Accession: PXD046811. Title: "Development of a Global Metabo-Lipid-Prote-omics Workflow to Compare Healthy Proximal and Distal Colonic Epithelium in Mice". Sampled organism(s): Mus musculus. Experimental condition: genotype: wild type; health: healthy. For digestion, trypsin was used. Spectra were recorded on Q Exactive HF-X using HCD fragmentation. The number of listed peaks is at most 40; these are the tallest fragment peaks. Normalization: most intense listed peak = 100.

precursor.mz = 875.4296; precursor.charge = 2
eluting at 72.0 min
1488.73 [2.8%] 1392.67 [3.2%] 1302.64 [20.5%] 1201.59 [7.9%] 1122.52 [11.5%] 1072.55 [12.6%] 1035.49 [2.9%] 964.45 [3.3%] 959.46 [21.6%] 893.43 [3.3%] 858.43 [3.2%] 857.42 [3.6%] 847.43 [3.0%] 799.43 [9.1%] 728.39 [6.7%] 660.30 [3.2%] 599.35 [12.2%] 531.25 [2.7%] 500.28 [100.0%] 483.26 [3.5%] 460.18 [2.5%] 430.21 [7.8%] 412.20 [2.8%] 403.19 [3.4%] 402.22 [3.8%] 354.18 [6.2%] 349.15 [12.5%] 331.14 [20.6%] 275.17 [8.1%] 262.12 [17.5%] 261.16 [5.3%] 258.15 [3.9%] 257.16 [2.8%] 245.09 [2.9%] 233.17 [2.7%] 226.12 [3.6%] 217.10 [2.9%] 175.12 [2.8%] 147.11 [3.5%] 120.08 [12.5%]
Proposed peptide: FNSVTELC[+57.0215]AEVPQQK [0.99]
Calculated mass: 1748.8403 Da
Cleavages seen: 12 of 14
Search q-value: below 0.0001
Protein: Polypeptide N-acetylgalactosaminyltransferase 4 (Galnt4, O08832)
Position in protein: 496-510
Neutral mass: 1748.845 Da
Residues the ladder does not order: F1-N2, P12-Q13
Matched peaks: y4 (500.28); y8 (959.46); b3-H2O (331.14); y11 (1302.64); b2 (262.12); y9 (1072.55); b3 (349.15); immonium F (120.08); y5 (599.35); y7 (799.43); y2 (275.17); y10 (1201.59); b4-H2O (430.21); y6 (728.39); internal PQQ (354.18); y2-NH3 (258.15); internal PQ (226.12); y4-NH3 (483.26); y1 (147.11); b6-H2O (660.30); b2-NH3 (245.09); y13 (1488.73); y2-H2O (257.16); b5-H2O (531.25); internal C[+57.0215]AEV (460.18)